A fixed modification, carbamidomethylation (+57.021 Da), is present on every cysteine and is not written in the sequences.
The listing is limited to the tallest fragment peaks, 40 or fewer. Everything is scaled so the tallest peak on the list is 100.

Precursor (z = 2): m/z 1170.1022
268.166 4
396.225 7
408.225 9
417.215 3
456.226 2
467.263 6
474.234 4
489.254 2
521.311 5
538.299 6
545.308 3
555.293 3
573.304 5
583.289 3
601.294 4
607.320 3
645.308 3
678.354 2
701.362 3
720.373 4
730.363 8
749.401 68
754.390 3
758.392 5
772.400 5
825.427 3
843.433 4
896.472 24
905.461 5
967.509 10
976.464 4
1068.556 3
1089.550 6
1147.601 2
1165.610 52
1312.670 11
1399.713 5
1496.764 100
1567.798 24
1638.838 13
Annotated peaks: 408.225 y4, 521.311 y5 +I, 749.401 y7 +PM, 896.472 y8 +F, 967.509 y9 +A, 1068.556 y10 +T, 1165.610 y11 +P, 1312.670 y12 +F, 1399.713 y13 +S, 1496.764 y14 +P, 1567.798 y15 +A, 1638.838 y16 +A, 474.234 b5, 573.304 b6 +V, 701.362 b7 +Q, 772.400 b8 +A, 843.433 b9 +A, 1147.601 y11-18, 456.226 b5-18, 555.293 b6-18, 754.390 b8-18, 825.427 b9-18, 545.308 a6, 268.166 int PAV, 396.225 int PAVQ, 417.215 int FPTA, 467.263 int PAVQA, 489.254 int FPMI, 538.299 int PAVQAA, 645.308 int PTAFPM
Top candidate: SAFPAVQAAPSFPTAFPMIFGGK
Reliability: very strong
Formula: C112H163N25O28S
Calculated monoisotopic mass: 2338.1820 Da
Bonds covered: 14 of 22
Precursor neutral mass: 2338.190 Da
Order taken from the database: S1-A5, P17-M18, F20-K23

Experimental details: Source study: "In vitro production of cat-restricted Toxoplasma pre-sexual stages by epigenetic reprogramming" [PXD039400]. Species in the dataset: Homo sapiens and Toxoplasma gondii RH. Sample conditions: strain: RH AP2XII-1 mAID / AP2XI-2 mAID; material: infected human foreskin fibroblast cells; genotype: AP2XII-1 and AP2XI-2 conditional double knockdown (auxin-inducible degron); treatment: indole-3-acetic acid (AP2 depletion); time: 48 h; medium: DMEM with 10% fetal bovine serum. Proteolysis was carried out with trypsin. Mass spectrometer used: Q Exactive HF.